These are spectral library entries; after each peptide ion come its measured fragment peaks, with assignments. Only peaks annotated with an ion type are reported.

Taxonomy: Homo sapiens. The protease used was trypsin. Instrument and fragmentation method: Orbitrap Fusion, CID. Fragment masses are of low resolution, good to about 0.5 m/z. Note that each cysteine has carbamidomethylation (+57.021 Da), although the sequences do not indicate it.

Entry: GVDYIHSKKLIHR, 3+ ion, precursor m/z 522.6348
244.22 7 a3
418.99 10 b11(3+)
441.51 7 y7(2+)
451.23 79 b8(2+)
516.94 31 precursor-H2O(3+)
571.33 6 b10(2+)
627.57 100 b11(2+)
Conf.: 90%